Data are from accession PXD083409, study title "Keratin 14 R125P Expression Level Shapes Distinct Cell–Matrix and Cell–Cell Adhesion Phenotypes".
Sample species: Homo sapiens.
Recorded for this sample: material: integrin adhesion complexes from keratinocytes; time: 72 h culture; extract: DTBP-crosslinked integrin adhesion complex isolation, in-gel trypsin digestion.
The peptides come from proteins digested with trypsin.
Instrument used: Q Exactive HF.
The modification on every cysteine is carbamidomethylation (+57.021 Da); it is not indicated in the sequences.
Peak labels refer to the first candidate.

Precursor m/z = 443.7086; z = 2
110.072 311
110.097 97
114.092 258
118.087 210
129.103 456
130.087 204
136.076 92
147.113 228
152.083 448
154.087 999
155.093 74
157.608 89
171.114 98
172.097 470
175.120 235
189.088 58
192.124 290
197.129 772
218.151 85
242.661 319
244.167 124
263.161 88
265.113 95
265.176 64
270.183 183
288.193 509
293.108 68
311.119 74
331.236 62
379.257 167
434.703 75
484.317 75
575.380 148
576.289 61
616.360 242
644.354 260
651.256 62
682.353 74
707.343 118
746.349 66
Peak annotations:
ion	m/z
y1	147.113
y2	218.151
y6	707.343
b2	311.119
y1-H2O	129.103
y1-NH3	130.087
b2-H2O	293.108
b5-H2O	651.256
a1	152.083
precursor-H2O²⁺	434.703
imm(H)	110.072
Candidate sequences:
1. (ac)-HMETQAK (confidence 0.75)
2. none of these (confidence 0.25)
Neutral mass: 885.403 Da